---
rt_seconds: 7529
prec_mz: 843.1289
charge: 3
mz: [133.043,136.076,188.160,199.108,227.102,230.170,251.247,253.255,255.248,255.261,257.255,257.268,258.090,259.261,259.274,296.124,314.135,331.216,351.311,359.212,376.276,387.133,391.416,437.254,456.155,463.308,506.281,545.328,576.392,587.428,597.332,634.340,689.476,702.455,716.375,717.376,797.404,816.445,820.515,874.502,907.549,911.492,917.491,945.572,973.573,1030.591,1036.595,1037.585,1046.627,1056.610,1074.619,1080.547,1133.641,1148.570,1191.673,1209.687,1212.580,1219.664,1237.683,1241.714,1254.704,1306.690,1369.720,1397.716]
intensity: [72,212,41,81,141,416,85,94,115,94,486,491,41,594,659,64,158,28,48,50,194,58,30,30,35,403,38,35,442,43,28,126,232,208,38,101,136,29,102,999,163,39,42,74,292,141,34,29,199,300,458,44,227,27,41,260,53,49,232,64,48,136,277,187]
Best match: [TMT6plex]-EFQYIYNVPEAAVQNRK[TMT6plex]
Confidence: 0.90
Theoretical neutral mass: 2526.3637 Da; Mass error: +0.5 ppm; Bond coverage: 6 of 16; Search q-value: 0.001; Stretches of unproven order: I5-V8, P9-R16
Assignments: cleaved tag = 230.170, Y immonium = 136.076, y1 = 376.276, b4 = 797.404, b3 = 634.340, y9 = 1241.714, b1 = 359.212, b2 = 506.281, a1 = 331.216

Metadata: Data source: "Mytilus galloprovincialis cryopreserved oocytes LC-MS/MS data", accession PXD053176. Taxonomy: Mytilus galloprovincialis. Experimental condition: material: oocytes; multiplexed conditions: seawater control, DMSO 1.5 M, ethylene glycol 1.5 M, each cryoprotectant with flash freezing or monitored slow freezing; fraction: 5. Proteolytic enzyme: trypsin. Recorded on LTQ Orbitrap Elite.